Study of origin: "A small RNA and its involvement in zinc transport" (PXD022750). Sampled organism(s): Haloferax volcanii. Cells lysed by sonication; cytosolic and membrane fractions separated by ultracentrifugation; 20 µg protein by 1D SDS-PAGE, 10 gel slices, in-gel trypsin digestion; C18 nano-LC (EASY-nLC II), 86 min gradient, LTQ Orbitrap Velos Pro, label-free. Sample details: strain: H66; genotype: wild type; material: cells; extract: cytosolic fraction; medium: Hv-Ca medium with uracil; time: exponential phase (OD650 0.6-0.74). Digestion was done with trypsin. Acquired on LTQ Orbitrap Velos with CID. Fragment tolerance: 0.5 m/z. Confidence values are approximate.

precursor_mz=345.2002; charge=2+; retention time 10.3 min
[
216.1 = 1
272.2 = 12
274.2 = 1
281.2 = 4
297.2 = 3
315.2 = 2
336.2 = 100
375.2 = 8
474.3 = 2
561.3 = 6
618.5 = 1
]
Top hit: AGSVTVR (very high, 99%)
Formula: C28H52N10O10; Theoretical neutral mass: 688.3868 Da; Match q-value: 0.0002; Order not shown by the fragments: A1-G2, V6-R7
Assigned peaks: b3 216.1; y5-H2O++ 272.2; y2 274.2; y5++ 281.2; b4-H2O 297.2; b4 315.2; prec-H2O++ 336.2; y3 375.2; y4 474.3; y5 561.3